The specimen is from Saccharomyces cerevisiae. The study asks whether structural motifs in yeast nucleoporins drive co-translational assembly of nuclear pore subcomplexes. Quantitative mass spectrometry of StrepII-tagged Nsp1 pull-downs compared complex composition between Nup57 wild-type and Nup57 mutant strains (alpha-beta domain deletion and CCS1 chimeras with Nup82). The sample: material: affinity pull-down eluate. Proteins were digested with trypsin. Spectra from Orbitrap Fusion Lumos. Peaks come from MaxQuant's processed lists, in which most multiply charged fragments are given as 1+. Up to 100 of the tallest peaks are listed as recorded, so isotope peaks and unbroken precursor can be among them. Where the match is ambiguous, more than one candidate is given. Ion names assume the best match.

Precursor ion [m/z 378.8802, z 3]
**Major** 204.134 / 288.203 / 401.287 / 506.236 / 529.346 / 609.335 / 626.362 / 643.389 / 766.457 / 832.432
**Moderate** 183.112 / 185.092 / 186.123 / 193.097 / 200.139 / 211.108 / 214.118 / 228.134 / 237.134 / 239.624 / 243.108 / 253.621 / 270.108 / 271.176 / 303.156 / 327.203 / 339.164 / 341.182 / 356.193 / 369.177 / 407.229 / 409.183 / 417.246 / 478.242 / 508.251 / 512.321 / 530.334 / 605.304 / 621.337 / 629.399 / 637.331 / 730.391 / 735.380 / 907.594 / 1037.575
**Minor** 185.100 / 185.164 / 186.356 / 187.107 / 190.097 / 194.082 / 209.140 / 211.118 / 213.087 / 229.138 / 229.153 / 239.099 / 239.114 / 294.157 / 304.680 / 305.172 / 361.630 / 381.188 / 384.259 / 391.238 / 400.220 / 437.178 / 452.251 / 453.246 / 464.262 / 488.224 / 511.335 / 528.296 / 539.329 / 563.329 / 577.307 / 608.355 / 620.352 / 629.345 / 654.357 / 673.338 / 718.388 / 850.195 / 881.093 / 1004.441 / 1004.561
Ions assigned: 185.092 a2 | 186.123 y2-H2O | 187.107 y2-NH3 | 204.134 y2 | 213.087 b2 | 253.621 b5(2+) | 270.108 b3 | 294.157 int GVH | 303.156 b6(2+) | 327.203 int VIN | 341.182 a4 | 369.177 b4 | 400.220 y4-NH3 | 409.183 int DGVH | 417.246 y4 | 464.262 int HVIN | 478.242 a5 | 488.224 b5-H2O | 506.236 b5 | 530.334 y5 | 577.307 a6 | 605.304 b6 | 629.399 y6 | 718.388 b7 | 766.457 y7 | 832.432 b8 | 1037.575 y10
Suggested sequence: PDGVHVINVGK
Confidence: almost certain
Alternative assignments: -
Modified residues: none
Monoisotopic mass: 1133.6193 Da
Mass error: -0.5 ppm
Intensity explained: 37%
Bonds covered: 9 of 10
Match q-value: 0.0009
Measured neutral mass: 1133.619 Da